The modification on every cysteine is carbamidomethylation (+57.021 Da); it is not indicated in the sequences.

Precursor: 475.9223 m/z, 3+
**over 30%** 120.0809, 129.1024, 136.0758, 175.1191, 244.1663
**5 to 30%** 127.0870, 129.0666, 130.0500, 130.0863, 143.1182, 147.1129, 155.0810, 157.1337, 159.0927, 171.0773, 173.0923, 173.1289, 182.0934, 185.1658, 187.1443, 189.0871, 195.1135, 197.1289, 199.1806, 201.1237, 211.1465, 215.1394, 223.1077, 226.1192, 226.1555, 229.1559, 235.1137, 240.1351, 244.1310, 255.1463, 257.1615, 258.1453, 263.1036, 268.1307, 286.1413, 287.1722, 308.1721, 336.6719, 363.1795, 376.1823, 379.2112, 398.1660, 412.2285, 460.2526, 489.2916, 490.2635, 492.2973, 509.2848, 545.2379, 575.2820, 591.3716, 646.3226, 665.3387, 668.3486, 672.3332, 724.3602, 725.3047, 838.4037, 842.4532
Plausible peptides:
  HGIAIVYPDTSPR (confident)
Elemental formula: C64H100N18O19
Theoretical neutral mass: 1424.7412 Da
Precursor error: +2.7 ppm
Intensity explained: 30%
Cleavages seen: 8 of 12
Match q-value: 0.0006
Residues whose order the peaks leave open: H1-I3, T10-P12
Peak identities:
136.0758 immonium Y
175.1191 y1
255.1463 y2-NH3
268.1307 internal-TSP-H2O
286.1413 internal-TSP
308.1721 b3
336.6719 y6(2+)
379.2112 b4
460.2526 y4
492.2973 b5
575.2820 y5
591.3716 b6
672.3332 y6

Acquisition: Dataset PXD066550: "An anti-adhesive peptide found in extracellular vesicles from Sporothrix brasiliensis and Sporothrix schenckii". The sample was taken from Sporothrix sp. Proteolysis was carried out with trypsin. Instrument = Orbitrap Exploris 480; fragmentation = HCD.